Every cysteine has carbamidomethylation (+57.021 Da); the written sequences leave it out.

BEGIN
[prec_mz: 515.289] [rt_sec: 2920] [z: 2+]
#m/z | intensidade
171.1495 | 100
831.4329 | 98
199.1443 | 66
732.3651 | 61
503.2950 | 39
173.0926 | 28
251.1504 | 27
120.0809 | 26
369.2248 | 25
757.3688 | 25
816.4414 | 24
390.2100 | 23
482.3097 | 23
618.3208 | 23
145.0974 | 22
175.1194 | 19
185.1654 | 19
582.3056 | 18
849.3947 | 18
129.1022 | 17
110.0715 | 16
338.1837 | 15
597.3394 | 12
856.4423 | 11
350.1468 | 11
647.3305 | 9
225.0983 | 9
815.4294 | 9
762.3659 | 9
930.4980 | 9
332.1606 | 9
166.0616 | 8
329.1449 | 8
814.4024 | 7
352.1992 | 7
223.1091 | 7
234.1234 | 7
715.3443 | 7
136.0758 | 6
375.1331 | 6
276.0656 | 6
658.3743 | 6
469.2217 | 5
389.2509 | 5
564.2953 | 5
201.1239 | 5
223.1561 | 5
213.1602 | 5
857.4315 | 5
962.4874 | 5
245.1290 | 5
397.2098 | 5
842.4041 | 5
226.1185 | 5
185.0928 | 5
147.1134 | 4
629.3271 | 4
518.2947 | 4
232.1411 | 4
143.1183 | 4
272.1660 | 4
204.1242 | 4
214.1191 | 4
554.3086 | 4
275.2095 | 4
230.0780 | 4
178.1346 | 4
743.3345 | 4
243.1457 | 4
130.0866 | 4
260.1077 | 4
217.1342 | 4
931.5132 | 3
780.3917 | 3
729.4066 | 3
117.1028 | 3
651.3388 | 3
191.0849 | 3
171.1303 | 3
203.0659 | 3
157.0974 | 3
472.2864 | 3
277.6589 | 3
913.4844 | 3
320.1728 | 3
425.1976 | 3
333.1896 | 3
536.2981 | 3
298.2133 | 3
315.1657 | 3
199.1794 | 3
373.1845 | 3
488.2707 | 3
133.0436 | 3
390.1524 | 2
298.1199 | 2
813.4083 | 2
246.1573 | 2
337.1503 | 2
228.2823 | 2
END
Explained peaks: y(1) +R at 175.1194, y(2) +A at 246.1573, y(3) +S at 333.1896, y(4) +G at 390.2100, y(5) +L at 503.2950, y(6) +D at 618.3208, y(7) +N at 732.3651, y(8) +V at 831.4329, y(9) +V at 930.4980, b(2) +VV at 199.1443, b(3) +V at 298.2133, y(4)-NH3 at 373.1845, y(5)-H2O^2 at 243.1457, y(7)-NH3 at 715.3443, y(8)-NH3 at 814.4024, y(9)-NH3 at 913.4844, a(2) at 171.1495, internal VN at 214.1191, internal ND at 230.0780, internal VND at 329.1449
Interpretation: VVVNDLGSAR
Conf.: 0.99
Formula: C43H76N14O15 | Bonds covered: 9 of 9 | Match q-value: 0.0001 | Protein: Peroxisomal multifunctional enzyme type 2 (101745499, A0A8R2AN00) | Location: 35-44 | Species: Bombyx mori | Order not shown by the fragments: none
Likely also present: LHSPFLSDEENKK, charge 3, m/z 515.26; its peaks: y(1) at 147.1134, b(2) at 251.1504, y(2) at 275.2095, b(3) at 338.1837, y(3) at 389.2509, y(4) at 518.2947, b(5) at 582.3056, y(6) at 762.3659, y(7) at 849.3947, y(8) at 962.4874

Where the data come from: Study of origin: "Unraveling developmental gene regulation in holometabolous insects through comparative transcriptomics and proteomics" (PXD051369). The sample under study is from Bombyx mori. Conditions of this sample: material: whole animal; time: egg, freshly laid (white); stage: egg. Digestion of the proteins employed trypsin. Tandem mass spectra were obtained on Orbitrap Exploris 480 by means of HCD fragmentation.